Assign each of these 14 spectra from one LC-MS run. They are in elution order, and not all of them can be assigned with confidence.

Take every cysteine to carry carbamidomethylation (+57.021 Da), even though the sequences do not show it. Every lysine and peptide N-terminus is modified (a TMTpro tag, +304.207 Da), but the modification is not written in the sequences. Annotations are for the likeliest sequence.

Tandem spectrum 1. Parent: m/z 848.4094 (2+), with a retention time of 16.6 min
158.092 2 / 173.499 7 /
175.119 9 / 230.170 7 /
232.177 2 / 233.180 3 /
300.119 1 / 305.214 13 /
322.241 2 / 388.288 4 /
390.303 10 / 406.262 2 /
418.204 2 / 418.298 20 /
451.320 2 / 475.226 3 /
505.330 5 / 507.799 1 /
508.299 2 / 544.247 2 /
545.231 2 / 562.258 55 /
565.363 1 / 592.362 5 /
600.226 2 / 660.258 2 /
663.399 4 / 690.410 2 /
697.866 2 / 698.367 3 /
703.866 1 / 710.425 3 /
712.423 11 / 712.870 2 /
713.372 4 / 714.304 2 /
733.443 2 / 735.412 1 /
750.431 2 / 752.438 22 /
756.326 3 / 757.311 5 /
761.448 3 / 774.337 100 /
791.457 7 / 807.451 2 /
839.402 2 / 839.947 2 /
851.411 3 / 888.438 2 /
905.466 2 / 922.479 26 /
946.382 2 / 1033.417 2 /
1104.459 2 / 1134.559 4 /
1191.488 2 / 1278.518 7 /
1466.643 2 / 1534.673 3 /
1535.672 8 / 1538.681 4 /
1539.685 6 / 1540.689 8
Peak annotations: 175.119 = y1; 418.204 = y4; 475.226 = y5; 562.258 = y6; 774.337 = y8; 946.382 = y10; 1033.417 = y11; 1104.459 = y12; 1191.488 = y13; 1278.518 = y14; 418.298 = b1; 505.330 = b2; 592.362 = b3; 663.399 = b4; 750.431 = b5; 807.451 = b6; 922.479 = b7; 1134.559 = b9; 158.092 = y1-NH3; 544.247 = y6-H2O; 545.231 = y6-NH3; 660.258 = y7-NH3; 756.326 = y8-H2O; 757.311 = y8-NH3; 390.303 = a1; 839.402 = precursor-H2O++; 300.119 = int PDS; 305.214 = cleaved tag
Assignment: ISSASGDPDSGGGER
Conf.: 99%
Formula: C61[13C]7H111N19[15N]2O29 | Bonds covered: 11 of 14 | Order not shown by the fragments: P8-D9, G12-E14

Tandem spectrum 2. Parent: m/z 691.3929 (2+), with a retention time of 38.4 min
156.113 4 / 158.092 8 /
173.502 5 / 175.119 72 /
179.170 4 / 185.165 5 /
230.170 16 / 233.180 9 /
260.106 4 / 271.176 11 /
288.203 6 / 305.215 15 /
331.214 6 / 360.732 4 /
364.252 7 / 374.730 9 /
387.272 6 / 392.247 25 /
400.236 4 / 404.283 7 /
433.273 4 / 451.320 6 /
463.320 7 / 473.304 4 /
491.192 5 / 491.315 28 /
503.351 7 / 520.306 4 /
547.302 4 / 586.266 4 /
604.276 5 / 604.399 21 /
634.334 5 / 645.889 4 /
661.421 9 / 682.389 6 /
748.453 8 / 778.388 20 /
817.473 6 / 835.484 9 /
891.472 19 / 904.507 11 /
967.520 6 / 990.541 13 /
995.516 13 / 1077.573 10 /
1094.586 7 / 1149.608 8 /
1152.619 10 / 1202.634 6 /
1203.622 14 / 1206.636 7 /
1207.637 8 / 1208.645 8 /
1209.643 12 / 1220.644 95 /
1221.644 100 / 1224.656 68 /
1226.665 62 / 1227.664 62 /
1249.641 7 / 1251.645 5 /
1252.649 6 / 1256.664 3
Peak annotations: 175.119 = y1; 288.203 = y2; 387.272 = y3; 547.302 = y4; 634.334 = y5; 778.388 = y7; 891.472 = y8; 990.541 = y9; 392.247 = b1; 491.315 = b2; 604.399 = b3; 661.421 = b4; 748.453 = b5; 835.484 = b6; 995.516 = b7; 1094.586 = b8; 158.092 = y1-NH3; 271.176 = y2-NH3; 473.304 = b2-H2O; 817.473 = b6-H2O; 364.252 = a1; 463.320 = a2; 967.520 = a7; 682.389 = precursor-H2O++; 305.215 = cleaved tag
Assignment: SVIGSSCVIR
Conf.: 99%
Formula: C52[13C]7H105N15[15N]2O18S | Bonds covered: 9 of 9 | Order not shown by the fragments: none

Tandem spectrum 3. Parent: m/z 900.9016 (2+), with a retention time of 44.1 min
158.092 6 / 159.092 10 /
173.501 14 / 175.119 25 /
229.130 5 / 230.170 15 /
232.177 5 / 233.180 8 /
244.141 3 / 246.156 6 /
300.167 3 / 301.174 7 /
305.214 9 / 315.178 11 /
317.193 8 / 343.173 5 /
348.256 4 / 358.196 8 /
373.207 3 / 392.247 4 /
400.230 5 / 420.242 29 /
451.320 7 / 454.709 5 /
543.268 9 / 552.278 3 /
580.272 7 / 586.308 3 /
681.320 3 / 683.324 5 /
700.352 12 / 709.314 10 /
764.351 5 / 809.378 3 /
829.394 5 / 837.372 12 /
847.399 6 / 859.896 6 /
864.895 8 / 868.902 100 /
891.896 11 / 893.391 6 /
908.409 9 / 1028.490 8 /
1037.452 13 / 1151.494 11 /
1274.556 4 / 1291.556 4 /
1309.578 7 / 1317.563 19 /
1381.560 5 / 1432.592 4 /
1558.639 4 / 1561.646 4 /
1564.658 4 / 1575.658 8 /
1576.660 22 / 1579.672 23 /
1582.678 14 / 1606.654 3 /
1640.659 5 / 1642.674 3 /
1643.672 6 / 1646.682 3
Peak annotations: 175.119 = y1; 246.156 = y2; 317.193 = y3; 764.351 = y6; 893.391 = y7; 1381.560 = y11; 420.242 = b1; 580.272 = b2; 709.314 = b3; 837.372 = b4; 908.409 = b5; 1037.452 = b6; 1151.494 = b7; 158.092 = y1-NH3; 229.130 = y2-NH3; 300.167 = y3-NH3; 400.230 = y4-CH4SO; 586.308 = y5-CH4SO; 700.352 = y6-CH4SO; 829.394 = y7-CH4SO; 1028.490 = y9-CH4SO; 1317.563 = y11-CH4SO; 392.247 = a1; 552.278 = a2; 681.320 = a3; 809.378 = a4; 868.902 = precursor-CH4SO++; 891.896 = precursor-H2O++; 159.092 = immonium W; 305.214 = cleaved tag
Assignment: DCEQAENWM[+15.9949]AAR
Conf.: 98%
Formula: C67[13C]7H114N20[15N]2O26S2 | Bonds covered: 10 of 11 | Order not shown by the fragments: W8-M9

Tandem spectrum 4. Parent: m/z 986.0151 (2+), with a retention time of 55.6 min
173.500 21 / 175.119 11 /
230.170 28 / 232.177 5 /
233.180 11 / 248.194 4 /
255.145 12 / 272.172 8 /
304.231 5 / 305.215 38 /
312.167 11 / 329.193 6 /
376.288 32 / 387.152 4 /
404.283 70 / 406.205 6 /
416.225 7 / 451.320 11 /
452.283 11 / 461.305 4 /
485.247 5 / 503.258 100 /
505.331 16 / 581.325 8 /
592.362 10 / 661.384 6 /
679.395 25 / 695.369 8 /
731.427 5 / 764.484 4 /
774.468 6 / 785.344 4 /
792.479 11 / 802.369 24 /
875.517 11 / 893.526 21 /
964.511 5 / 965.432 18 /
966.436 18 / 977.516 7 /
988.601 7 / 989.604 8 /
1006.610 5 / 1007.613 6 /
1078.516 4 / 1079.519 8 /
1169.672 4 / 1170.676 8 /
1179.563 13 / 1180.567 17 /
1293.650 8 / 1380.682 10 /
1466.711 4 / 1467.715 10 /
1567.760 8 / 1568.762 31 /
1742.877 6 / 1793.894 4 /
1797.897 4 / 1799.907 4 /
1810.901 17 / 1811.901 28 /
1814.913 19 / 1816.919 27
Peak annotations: 175.119 = y1; 272.172 = y2; 329.193 = y3; 416.225 = y4; 503.258 = y5; 802.369 = y8; 965.432 = y9; 1078.516 = y10; 1179.563 = y11; 1466.711 = y14; 1567.760 = y15; 404.283 = b1; 505.331 = b2; 592.362 = b3; 679.395 = b4; 792.479 = b5; 893.526 = b6; 1006.610 = b7; 1169.672 = b8; 255.145 = y2-NH3; 312.167 = y3-NH3; 485.247 = y5-H2O; 785.344 = y8-NH3; 661.384 = b4-H2O; 774.468 = b5-H2O; 875.517 = b6-H2O; 988.601 = b7-H2O; 376.288 = a1; 764.484 = a5; 977.516 = precursor-NH3++; 387.152 = int PSDS; 305.215 = cleaved tag; 966.436 = y9 isotope; 989.604 = b7-H2O isotope; 1007.613 = b7 isotope; 1180.567 = y11 isotope
Assignment: VTSSITIYPSDSSGPR
Conf.: 90%
Formula: C79[13C]7H140N20[15N]2O30 | Bonds covered: 13 of 15 | Order not shown by the fragments: P9-D11

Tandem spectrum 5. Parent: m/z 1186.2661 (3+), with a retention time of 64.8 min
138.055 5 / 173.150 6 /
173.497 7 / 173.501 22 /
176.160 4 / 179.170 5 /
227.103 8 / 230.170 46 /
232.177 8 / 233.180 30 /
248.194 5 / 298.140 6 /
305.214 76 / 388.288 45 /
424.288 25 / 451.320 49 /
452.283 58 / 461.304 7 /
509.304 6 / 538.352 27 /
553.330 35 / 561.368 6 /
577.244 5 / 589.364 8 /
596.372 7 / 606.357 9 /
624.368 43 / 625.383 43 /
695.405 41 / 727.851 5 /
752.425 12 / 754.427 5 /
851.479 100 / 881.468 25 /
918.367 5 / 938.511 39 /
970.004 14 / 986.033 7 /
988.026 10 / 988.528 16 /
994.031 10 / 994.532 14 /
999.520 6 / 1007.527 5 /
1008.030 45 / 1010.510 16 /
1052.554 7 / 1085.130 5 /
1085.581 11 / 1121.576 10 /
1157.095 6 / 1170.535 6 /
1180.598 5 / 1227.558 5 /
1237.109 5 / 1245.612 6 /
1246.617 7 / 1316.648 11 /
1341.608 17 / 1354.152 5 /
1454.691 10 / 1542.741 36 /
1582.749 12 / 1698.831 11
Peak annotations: 451.320 = y1; 538.352 = y2; 625.383 = y3; 754.427 = y4; 851.479 = y5; 938.511 = y6; 1085.581 = y7; 1245.612 = y8; 1316.648 = y9; 1542.741 = y11; 988.026 = y12++; 452.283 = b1; 553.330 = b2; 624.368 = b3; 695.405 = b4; 752.425 = b5; 881.468 = b6; 1010.510 = b7; 1170.535 = b8; 1227.558 = b9; 1341.608 = b10; 1454.691 = b11; 1582.749 = b12; 1008.030 = b13++; 1157.095 = y15-NH3++; 606.357 = b3-H2O; 999.520 = b13-NH3++; 424.288 = a1; 596.372 = a3; 1180.598 = precursor-NH3+++; 227.103 = int PE; 298.140 = int PEA; 561.368 = int QK; 305.214 = cleaved tag; 988.528 = y12++ isotope; 1246.617 = y8 isotope
Assignment: FTAAGEECGNIQKPEACFSPESSK
Conf.: 99%
Formula: C135[13C]21H245N33[15N]6O50S2 | Bonds covered: 22 of 23 | Order not shown by the fragments: P14-E15

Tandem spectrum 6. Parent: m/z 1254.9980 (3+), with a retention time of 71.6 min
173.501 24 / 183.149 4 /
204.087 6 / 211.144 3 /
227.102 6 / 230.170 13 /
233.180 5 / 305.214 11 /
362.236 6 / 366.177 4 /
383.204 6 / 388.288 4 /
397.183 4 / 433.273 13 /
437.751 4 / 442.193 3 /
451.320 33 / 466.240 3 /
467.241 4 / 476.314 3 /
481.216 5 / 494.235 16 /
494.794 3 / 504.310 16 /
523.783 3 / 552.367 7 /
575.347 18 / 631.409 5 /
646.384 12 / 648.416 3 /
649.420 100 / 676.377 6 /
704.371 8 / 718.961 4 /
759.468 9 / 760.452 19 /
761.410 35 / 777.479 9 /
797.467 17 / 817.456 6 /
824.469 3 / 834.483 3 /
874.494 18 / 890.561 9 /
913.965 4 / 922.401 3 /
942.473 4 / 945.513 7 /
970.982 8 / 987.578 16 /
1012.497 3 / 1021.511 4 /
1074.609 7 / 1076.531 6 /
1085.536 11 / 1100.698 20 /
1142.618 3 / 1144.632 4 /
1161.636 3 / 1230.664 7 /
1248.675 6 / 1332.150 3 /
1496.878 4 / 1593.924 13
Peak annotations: 451.320 = y1; 552.367 = y2; 649.420 = y3; 777.479 = y4; 890.561 = y5; 1100.698 = y7; 1496.878 = y12; 1593.924 = y13; 797.467 = y13++; 362.236 = b1; 433.273 = b2; 504.310 = b3; 575.347 = b4; 646.384 = b5; 761.410 = b6; 874.494 = b7; 987.578 = b8; 1074.609 = b9; 1161.636 = b10; 1248.675 = b11; 913.965 = b16++; 942.473 = b17++; 970.982 = b18++; 1021.511 = b19++; 1085.536 = b20++; 1332.150 = b26++; 631.409 = y3-H2O; 759.468 = y4-H2O; 760.452 = y4-NH3; 1230.664 = b11-H2O; 1012.497 = b19-H2O++; 1076.531 = b20-H2O++; 476.314 = a3; 183.149 = int PL-CO; 211.144 = int PL; 227.102 = int PE; 366.177 = int PPGGG; 397.183 = int PGGGQ; 442.193 = int PESQ; 494.235 = int PPGGGQ; 305.214 = cleaved tag
Assignment: GAAAADLLSSSPESQHGGTQPPGGGQPLLQPTK
Conf.: 99%
Formula: C150[13C]14H266N42[15N]4O54 | Bonds covered: 23 of 32 | Order not shown by the fragments: P12-H16, P22-Q26, P27-L28

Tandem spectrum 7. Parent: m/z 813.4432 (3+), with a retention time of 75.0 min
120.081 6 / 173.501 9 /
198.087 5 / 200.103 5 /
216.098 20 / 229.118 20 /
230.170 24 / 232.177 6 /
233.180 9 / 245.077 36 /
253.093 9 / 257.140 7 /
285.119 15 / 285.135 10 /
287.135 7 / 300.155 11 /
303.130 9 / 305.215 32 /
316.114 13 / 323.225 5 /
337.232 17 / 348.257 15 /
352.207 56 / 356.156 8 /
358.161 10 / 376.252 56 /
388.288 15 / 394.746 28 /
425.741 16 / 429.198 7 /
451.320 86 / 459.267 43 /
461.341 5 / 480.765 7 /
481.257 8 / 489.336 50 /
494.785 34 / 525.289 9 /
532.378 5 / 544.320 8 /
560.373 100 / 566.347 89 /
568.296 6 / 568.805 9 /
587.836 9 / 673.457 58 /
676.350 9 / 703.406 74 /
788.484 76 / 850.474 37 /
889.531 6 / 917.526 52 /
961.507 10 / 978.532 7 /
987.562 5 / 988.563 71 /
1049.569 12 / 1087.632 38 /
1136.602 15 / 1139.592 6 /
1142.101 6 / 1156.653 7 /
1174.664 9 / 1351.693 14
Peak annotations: 451.320 = y1; 566.347 = y2; 703.406 = y3; 352.207 = y3++; 850.474 = y4; 425.741 = y4++; 978.532 = y5; 1049.569 = y6; 525.289 = y6++; 1136.602 = y7; 568.805 = y7++; 1351.693 = y9; 676.350 = y9++; 376.252 = b1; 489.336 = b2; 560.373 = b3; 673.457 = b4; 788.484 = b5; 917.526 = b6; 988.563 = b7; 1087.632 = b8; 1174.664 = b9; 961.507 = y5-NH3; 480.765 = y5-H2O++; 481.257 = y5-NH3++; 1156.653 = b9-H2O; 348.257 = a1; 461.341 = a2; 532.378 = a3; 889.531 = a6; 198.087 = int SQ-H2O; 200.103 = int AQ; 216.098 = int SQ; 229.118 = int LD; 245.077 = int DE; 253.093 = int HD; 257.140 = int FH-CO; 285.119 = int SQS-H2O; 285.135 = int FH; 287.135 = int QSA; 300.155 = int ALD; 303.130 = int SQS; 316.114 = int DEA; 358.161 = int LDE; 429.198 = int ALDE; 120.081 = immonium F; 305.215 = cleaved tag
Assignment: ALALDEAVSQSAQFHDK
Conf.: 99%
Formula: C95[13C]14H174N24[15N]4O34 | Bonds covered: 16 of 16 | Order not shown by the fragments: none

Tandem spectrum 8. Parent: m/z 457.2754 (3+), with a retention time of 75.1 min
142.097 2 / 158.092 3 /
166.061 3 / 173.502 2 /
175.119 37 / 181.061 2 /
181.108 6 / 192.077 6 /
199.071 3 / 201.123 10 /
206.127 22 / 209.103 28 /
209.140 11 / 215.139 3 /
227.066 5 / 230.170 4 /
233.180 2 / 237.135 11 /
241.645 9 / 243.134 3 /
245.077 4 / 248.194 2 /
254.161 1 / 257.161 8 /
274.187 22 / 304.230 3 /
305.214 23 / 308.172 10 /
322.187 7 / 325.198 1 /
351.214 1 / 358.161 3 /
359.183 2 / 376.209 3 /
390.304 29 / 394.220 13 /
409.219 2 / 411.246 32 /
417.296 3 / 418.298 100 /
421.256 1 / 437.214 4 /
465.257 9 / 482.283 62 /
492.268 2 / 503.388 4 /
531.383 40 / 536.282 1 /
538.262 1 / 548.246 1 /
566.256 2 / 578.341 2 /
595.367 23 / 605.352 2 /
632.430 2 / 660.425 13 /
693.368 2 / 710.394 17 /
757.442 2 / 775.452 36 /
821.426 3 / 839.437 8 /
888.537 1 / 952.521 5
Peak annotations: 175.119 = y1; 482.283 = y4; 241.645 = y4++; 595.367 = y5; 710.394 = y6; 839.437 = y7; 952.521 = y8; 418.298 = b1; 531.383 = b2; 660.425 = b3; 775.452 = b4; 888.537 = b5; 158.092 = y1-NH3; 465.257 = y4-NH3; 578.341 = y5-NH3; 693.368 = y6-NH3; 821.426 = y7-H2O; 757.442 = b4-H2O; 390.304 = a1; 503.388 = a2; 632.430 = a3; 215.139 = int LE-CO; 227.066 = int ED-H2O; 243.134 = int LE; 245.077 = int ED; 308.172 = int LHG; 358.161 = int LED; 421.256 = int LHGL; 305.214 = cleaved tag
Assignment: LLEDLHGLR
Conf.: 70%

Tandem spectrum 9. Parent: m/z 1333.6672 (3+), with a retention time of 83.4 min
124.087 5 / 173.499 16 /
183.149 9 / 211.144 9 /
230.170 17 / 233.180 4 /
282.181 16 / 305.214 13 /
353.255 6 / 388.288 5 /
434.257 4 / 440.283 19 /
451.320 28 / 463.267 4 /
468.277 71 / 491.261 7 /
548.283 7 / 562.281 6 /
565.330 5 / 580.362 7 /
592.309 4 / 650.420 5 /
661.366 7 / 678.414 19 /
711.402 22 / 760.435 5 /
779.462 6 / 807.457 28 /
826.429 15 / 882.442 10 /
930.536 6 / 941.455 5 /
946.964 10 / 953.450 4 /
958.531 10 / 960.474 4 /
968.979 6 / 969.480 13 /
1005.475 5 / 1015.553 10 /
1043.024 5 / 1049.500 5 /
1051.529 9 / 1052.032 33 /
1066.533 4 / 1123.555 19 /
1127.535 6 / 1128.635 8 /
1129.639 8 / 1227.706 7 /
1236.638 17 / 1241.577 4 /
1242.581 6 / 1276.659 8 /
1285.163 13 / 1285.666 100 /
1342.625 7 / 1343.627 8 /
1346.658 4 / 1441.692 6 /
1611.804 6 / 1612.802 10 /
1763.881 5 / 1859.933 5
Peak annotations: 434.257 = b1; 953.450 = b7; 1066.533 = b8; 1123.555 = b9; 1236.638 = b10; 1049.500 = b8-NH3; 305.214 = cleaved tag
Assignment: ENSGSSSIGIPIAVPTPSPPTAGPAPGAAPGSQYGTM[+15.9949]TR
Conf.: 60%

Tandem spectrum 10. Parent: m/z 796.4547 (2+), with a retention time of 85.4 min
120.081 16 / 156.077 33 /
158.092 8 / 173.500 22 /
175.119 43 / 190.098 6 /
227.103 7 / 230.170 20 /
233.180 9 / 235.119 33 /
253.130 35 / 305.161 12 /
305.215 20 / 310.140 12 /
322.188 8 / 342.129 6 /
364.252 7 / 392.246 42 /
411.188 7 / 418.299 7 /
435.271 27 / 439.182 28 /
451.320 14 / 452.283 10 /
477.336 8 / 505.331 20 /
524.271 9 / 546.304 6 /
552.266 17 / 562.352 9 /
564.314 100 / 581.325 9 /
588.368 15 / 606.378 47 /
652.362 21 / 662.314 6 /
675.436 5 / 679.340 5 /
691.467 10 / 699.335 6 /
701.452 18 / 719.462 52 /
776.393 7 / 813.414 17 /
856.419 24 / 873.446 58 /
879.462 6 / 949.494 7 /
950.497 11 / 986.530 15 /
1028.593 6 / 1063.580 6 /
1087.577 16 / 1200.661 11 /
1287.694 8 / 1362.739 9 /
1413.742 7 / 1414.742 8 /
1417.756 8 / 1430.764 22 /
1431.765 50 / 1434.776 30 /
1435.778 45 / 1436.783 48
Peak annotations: 175.119 = y1; 322.188 = y2; 435.271 = y3; 564.314 = y4; 679.340 = y5; 776.393 = y6; 873.446 = y7; 986.530 = y8; 1087.577 = y9; 1200.661 = y10; 392.246 = b1; 505.331 = b2; 606.378 = b3; 719.462 = b4; 1028.593 = b7; 158.092 = y1-NH3; 305.161 = y2-NH3; 546.304 = y4-H2O; 662.314 = y5-NH3; 856.419 = y7-NH3; 588.368 = b3-H2O; 701.452 = b4-H2O; 364.252 = a1; 477.336 = a2; 691.467 = a4; 310.140 = int PPD; 342.129 = int PDE; 439.182 = int PPDE; 552.266 = int PPDEI; 699.335 = int PPDEIF; 120.081 = immonium F; 305.215 = cleaved tag
Assignment: SITLPPDEIFR
Conf.: 99%
Formula: C67[13C]7H119N15[15N]2O21 | Bonds covered: 10 of 10 | Order not shown by the fragments: none

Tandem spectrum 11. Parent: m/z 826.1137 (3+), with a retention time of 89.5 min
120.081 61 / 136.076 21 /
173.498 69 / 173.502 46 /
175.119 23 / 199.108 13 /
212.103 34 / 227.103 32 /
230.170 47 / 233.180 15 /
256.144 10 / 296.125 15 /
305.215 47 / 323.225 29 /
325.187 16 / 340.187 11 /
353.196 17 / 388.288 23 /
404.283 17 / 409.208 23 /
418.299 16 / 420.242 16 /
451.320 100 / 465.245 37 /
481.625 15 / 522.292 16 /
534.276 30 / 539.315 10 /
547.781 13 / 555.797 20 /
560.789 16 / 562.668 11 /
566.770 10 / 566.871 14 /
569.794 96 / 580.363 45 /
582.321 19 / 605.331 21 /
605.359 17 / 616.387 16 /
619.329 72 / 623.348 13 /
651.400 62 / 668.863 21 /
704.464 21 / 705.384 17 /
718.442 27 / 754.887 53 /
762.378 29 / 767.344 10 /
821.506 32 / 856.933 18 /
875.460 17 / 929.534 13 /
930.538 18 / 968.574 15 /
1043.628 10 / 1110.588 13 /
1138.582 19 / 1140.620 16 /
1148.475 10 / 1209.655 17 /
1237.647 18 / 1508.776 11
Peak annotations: 451.320 = y1; 580.363 = y2; 651.400 = y3; 821.506 = y5; 968.574 = y6; 1140.620 = y8; 705.384 = b3; 353.196 = b3++; 534.276 = b7++; 1138.582 = b8; 569.794 = b8++; 1237.647 = b9; 619.329 = b9++; 668.863 = b10++; 1508.776 = b12; 754.887 = b12++; 856.933 = b14++; 560.789 = b8-H2O++; 1110.588 = a8; 1209.655 = a9; 120.081 = immonium F; 305.215 = cleaved tag
Assignment: REDGGFTAVVGDFGLAEK
Conf.: 99%
Formula: C98[13C]14H176N24[15N]4O34 | Bonds covered: 11 of 17 | Order not shown by the fragments: R1-D3, G4-T7, G11-D12

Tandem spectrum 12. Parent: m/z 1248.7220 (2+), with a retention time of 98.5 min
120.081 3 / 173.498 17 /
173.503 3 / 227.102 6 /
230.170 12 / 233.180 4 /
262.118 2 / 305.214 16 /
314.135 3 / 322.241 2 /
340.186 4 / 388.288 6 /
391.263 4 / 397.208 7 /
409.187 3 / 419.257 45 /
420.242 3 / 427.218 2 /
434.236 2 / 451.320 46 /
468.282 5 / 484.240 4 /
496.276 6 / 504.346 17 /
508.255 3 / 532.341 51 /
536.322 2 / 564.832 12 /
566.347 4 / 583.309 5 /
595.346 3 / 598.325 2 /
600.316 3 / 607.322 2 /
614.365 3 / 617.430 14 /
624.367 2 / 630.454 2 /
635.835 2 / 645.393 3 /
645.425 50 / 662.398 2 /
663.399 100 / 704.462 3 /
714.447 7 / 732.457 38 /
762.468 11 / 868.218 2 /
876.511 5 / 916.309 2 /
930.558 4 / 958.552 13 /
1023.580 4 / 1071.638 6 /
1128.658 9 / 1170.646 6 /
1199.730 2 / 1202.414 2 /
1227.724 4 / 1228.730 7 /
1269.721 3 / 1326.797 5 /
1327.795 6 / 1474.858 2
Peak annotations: 451.320 = y1; 566.347 = y2; 663.399 = y3; 762.468 = y4; 876.511 = y5; 1023.580 = y6; 1170.646 = y7; 1269.721 = y8; 419.257 = b1; 532.341 = b2; 645.425 = b3; 732.457 = b4; 958.552 = b6; 1071.638 = b7; 1128.658 = b8; 1227.724 = b9; 1326.797 = b10; 645.393 = y3-H2O; 714.447 = b4-H2O; 391.263 = a1; 504.346 = a2; 617.430 = a3; 704.462 = a4; 930.558 = a6; 1199.730 = a9; 227.102 = int PE; 262.118 = int FN; 314.135 = int SPE; 340.186 = int PEL; 397.208 = int PELG; 409.187 = int FFN; 427.218 = int ISPE; 496.276 = int PELGV; 508.255 = int VFFN; 595.346 = int PELGVV; 120.081 = immonium F; 305.214 = cleaved tag; 1327.795 = b10 isotope
Assignment: NLISPELGVVFFNVPDK
Conf.: 99%
Formula: C105[13C]14H188N22[15N]4O31 | Bonds covered: 15 of 16 | Order not shown by the fragments: P5-E6

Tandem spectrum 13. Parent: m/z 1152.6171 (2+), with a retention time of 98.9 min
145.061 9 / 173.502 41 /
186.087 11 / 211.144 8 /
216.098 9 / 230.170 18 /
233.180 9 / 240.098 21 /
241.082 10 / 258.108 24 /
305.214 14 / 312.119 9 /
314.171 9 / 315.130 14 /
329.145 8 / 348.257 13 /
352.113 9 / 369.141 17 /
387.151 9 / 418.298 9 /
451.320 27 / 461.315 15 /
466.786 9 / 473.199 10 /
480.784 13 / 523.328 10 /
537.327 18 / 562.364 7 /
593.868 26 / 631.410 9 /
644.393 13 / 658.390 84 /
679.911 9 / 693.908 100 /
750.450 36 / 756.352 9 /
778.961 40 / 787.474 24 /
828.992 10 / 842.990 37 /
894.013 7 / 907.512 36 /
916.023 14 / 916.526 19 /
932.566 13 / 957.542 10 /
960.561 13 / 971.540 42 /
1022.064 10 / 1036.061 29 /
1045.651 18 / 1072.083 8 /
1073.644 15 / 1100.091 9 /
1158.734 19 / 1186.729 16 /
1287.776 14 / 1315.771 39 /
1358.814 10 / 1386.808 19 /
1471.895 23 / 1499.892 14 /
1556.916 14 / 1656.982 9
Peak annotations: 461.315 = b1; 562.364 = b2; 960.561 = b6; 1073.644 = b7; 1186.729 = b8; 1315.771 = b9; 658.390 = b9++; 1386.808 = b10; 693.908 = b10++; 1499.892 = b11; 750.450 = b11++; 1556.916 = b12; 778.961 = b12++; 842.990 = b13++; 907.512 = b14++; 971.540 = b15++; 1036.061 = b16++; 1100.091 = b18++; 145.061 = y2-H2O; 216.098 = y3-H2O; 473.199 = y5-H2O; 932.566 = a6; 1045.651 = a7; 1158.734 = a8; 1287.776 = a9; 1358.814 = a10; 1471.895 = a11; 186.087 = int GQ; 240.098 = int QE-H2O; 258.108 = int QE; 314.171 = int LEA; 315.130 = int GQE; 329.145 = int QEA; 369.141 = int EQE-H2O; 387.151 = int EQE; 305.214 = cleaved tag
Assignment: RTPMGLLLEALGQEQEAGS
Conf.: 99%
Formula: C92[13C]7H167N25[15N]2O33S | Bonds covered: 14 of 18 | Order not shown by the fragments: P3-L6, A17-G18

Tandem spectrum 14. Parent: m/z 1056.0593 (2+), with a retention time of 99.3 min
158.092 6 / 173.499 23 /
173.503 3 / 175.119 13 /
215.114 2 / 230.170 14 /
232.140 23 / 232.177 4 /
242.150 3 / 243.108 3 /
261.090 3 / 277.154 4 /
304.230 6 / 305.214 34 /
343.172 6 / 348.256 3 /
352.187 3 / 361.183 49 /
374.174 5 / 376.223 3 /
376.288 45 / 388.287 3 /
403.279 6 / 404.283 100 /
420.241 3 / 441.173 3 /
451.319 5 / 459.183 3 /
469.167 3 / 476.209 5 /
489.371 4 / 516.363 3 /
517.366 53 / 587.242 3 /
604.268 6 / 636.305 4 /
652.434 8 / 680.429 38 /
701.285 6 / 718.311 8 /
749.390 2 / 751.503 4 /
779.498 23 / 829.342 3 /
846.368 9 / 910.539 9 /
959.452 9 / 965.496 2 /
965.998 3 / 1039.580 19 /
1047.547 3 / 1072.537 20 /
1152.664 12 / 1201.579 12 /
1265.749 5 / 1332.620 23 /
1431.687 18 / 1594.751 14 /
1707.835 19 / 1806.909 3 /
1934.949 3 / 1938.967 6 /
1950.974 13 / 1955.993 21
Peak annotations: 175.119 = y1; 232.140 = y2; 361.183 = y3; 476.209 = y4; 604.268 = y5; 718.311 = y6; 846.368 = y7; 959.452 = y8; 1072.537 = y9; 1201.579 = y10; 1332.620 = y11; 1431.687 = y12; 1594.751 = y13; 1707.835 = y14; 404.283 = b1; 517.366 = b2; 680.429 = b3; 779.498 = b4; 910.539 = b5; 1039.580 = b6; 1152.664 = b7; 1265.749 = b8; 158.092 = y1-NH3; 215.114 = y2-NH3; 343.172 = y3-H2O; 459.183 = y4-NH3; 587.242 = y5-NH3; 701.285 = y6-NH3; 829.342 = y7-NH3; 376.288 = a1; 489.371 = a2; 652.434 = a3; 751.503 = a4; 1047.547 = precursor-NH3++; 242.150 = int LQ; 243.108 = int QN; 261.090 = int ME; 277.154 = int LY; 374.174 = int MEL; 376.223 = int LYV; 305.214 = cleaved tag
Assignment: VLYVMELLQNQDEGR
Conf.: 99%
Formula: C86[13C]7H152N22[15N]2O29S | Bonds covered: 14 of 14 | Order not shown by the fragments: none

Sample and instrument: The sample analysed here came from Rattus norvegicus. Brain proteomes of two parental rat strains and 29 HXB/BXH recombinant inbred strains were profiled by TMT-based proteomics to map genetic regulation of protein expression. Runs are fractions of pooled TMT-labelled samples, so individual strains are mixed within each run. Recorded for this sample: material: whole brain. Protein cleavage by trypsin. Acquisition: HCD on Orbitrap Fusion.